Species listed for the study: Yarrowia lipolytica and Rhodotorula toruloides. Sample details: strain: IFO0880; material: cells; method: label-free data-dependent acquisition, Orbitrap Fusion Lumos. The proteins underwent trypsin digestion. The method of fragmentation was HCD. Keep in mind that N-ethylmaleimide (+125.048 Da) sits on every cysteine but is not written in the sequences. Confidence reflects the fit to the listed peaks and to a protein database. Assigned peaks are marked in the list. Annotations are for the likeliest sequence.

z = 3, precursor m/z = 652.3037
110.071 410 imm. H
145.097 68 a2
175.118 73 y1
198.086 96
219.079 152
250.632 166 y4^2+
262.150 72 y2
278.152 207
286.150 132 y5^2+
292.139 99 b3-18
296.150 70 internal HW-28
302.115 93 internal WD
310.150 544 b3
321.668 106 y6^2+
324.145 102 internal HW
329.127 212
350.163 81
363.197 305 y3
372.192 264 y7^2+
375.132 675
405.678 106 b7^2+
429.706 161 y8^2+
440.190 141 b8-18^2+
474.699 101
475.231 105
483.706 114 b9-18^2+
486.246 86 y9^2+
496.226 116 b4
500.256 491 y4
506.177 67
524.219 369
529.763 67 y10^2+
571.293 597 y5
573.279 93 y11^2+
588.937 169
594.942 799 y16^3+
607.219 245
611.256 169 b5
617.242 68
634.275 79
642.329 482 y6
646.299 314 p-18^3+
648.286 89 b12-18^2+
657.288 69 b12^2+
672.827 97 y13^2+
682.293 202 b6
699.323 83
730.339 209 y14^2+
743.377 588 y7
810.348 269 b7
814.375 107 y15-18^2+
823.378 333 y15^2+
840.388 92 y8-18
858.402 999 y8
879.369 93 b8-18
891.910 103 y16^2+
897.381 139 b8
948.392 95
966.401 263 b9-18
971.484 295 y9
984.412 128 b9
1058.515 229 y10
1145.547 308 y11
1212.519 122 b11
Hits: {"TAHWDAQSSLDTAAHTSR": "near certain, 99%"}
Molecular formula: C81H123N27O30; Calculated mass: 1953.8929 Da; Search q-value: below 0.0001; Observed mass: 1953.889 Da; Specificity: one end was not made by the enzyme